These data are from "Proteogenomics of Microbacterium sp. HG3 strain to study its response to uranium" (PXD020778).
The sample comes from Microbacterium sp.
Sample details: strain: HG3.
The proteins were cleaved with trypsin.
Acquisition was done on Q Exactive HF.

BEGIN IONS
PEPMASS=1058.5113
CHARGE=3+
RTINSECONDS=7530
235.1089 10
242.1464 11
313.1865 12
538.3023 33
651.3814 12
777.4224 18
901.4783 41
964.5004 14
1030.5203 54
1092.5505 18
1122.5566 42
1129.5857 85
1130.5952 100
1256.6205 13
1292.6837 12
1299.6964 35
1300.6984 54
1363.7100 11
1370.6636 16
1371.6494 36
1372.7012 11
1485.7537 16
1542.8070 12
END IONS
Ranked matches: {"AQILDHVWEYDFNGDAGIVESYISYLR": "probable"}
Modified residues: none | Elemental formula: C146H209N35O45 | Intensity explained: 73% | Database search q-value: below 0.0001 | Measured neutral mass: 3172.512 Da | Order not shown by the fragments: A1-I3, L4-V7, W8-E9, Y10-N13, D15-A16, G17-I18, S21-Y22, S24-R27
Peak assignments: [(313.1865, "b3"), (538.3023, "y4"), (651.3814, "y5"), (777.4224, "b7"), (901.4783, "y7"), (1030.5203, "y8"), (1092.5505, "b9"), (1129.5857, "y9"), (1130.5952, "y9 isotope"), (1299.6964, "y11"), (1300.6984, "y11 isotope"), (1485.7537, "y13"), (1542.8070, "y14")]